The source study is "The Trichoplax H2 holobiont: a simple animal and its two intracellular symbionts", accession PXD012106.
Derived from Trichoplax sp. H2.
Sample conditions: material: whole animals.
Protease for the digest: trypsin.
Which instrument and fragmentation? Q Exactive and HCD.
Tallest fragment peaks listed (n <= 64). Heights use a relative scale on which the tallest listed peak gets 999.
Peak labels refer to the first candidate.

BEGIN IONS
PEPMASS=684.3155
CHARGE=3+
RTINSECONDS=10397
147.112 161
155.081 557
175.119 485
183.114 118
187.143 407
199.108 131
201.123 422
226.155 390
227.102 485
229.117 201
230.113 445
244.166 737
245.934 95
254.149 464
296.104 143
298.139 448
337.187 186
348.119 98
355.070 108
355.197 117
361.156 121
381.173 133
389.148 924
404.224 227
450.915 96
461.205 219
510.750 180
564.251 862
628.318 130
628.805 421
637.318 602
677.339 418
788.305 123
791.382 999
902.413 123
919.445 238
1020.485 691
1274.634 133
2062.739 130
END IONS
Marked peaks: 175.12 = y1 +R | 404.22 = y3 +TQ | 564.25 = y4 +C(cam) | 677.34 = y5 +L | 791.38 = y6 +N | 919.45 = y7 +Q | 1020.49 = y8 +T | 510.75 = y8(2+) | 637.32 = y11(2+) +PGV | 229.12 = b2 +ID | 389.15 = b3 +C(cam) | 902.41 = y7-NH3 | 628.32 = y11-H2O(2+) | 628.81 = y11-NH3(2+) | 201.12 = a2 | 361.16 = a3 | 155.08 = internal-PG | 199.11 = internal-PE-CO | 227.10 = internal-PE | 230.11 = internal-TQ | 254.15 = internal-PGV | 355.20 = internal-PGVT | 381.17 = internal-PEPG
Putative peptide: IDC(cam)YPEPGVTQNLC(cam)TQR
Reliability: confident
Lower-ranked matches: none
PTMs: carbamidomethylation on C3 and carbamidomethylation on C14
Formula: C85H135N25O30S2
Calculated mass: 2049.9248 Da
Precursor error: -0.1 ppm
Intensity explained: 72%
Backbone bonds with an ion: 10 of 16
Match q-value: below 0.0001
Protein: Maltase (TRIADDRAFT_26932, B3RZE9)
Location: 75-91
Observed mass: 2049.925 Da
Order not fixed by the main ion series: I1-D2, Y4-E6, P7-V9, T15-Q16